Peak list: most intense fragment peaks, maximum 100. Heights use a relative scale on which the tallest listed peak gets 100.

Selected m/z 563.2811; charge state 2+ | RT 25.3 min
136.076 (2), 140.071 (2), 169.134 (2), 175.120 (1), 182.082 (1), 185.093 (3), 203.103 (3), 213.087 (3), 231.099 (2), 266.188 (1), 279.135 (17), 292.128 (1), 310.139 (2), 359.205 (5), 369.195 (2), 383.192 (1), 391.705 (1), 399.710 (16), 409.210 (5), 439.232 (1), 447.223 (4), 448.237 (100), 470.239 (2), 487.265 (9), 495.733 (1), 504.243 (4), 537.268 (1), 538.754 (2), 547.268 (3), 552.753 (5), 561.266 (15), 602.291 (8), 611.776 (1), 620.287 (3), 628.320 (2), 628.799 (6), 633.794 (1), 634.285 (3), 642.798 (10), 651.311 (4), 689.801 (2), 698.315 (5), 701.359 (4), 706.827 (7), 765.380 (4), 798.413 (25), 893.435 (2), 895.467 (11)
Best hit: ETPPVDQPSR, probability 99%
Formula: C47H76N14O18 | Theoretical neutral mass: 1124.5462 Da | Intensity explained: 64% | Bond coverage: 7 of 9 | Protein match: Serine/threonine-protein phosphatase 2A activator (PTPA, Q15257) | Location: 125-134
Fragment matches: y1 175.120 | internal PS 185.093 | a2 203.103 | b2-H2O 213.087 | b2 231.099 | b3-H2O 310.139 | y3 359.205 | y7^2+ 399.710 | internal PPVD 409.210 | y8-H2O^2+ 439.232 | y8^2+ 448.237 | y4-NH3 470.239 | y4 487.265 | internal PPVDQ 537.268 | y5 602.291 | y6 701.359 | y7 798.413 | y8 895.467

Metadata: Sample: Homo sapiens. Fragmentation | HCD.